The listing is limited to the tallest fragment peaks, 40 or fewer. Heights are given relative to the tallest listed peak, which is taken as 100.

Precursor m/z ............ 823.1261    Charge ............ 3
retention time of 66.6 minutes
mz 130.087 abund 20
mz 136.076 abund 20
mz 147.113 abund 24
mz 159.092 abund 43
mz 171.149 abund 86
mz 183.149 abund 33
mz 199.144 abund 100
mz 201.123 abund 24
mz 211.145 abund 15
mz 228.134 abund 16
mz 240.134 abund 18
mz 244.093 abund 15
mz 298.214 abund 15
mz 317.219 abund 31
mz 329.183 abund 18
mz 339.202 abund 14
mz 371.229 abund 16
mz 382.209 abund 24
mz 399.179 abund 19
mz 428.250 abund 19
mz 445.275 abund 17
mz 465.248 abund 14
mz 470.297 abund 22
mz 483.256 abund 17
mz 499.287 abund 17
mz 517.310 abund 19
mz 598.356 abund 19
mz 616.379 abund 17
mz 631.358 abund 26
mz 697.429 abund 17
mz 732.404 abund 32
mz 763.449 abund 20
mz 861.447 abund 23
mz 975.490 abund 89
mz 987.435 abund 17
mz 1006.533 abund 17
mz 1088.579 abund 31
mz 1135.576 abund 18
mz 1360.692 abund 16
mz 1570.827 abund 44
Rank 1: VVVTGIGAVTPLGNTLNETWQGIK
Match probability: 99%
Chemical formula: C111H183N29O34
Error: +3.3 ppm
Explained intensity: 76%
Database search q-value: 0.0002
Protein: 3-oxoacyl-[acyl-carrier-protein] synthase 2 (fabF, S6A152)
Measured neutral mass: 2466.356 Da
Residues the ladder does not order: T4-A8, V9-T10, P11-L12, G13-T15, G22-I23
Assignments: 147.11 -> y1 +K; 317.22 -> y3 +GI; 445.28 -> y4 +Q; 631.36 -> y5 +W; 732.40 -> y6 +T; 861.45 -> y7 +E; 975.49 -> y8 +N; 1088.58 -> y9 +L; 1360.69 -> y12 +GNT; 1570.83 -> y14 +PL; 199.14 -> b2 +VV; 298.21 -> b3 +V; 697.43 -> b8; 130.09 -> y1-NH3; 428.25 -> y4-NH3; 171.15 -> a2; 183.15 -> int PL-CO; 201.12 -> int VT; 211.15 -> int PL; 228.13 -> int LN; 244.09 -> int NE; 329.18 -> int NTL; 371.23 -> int VTGI; 382.21 -> int PLGN; 483.26 -> int PLGNT; 159.09 -> imm. W

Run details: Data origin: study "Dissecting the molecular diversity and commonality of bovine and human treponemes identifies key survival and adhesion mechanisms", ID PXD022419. The sample: organism: Treponema pedis; material: cell pellet. Enzymatic digestion was performed using trypsin. The instrument used was Q Exactive.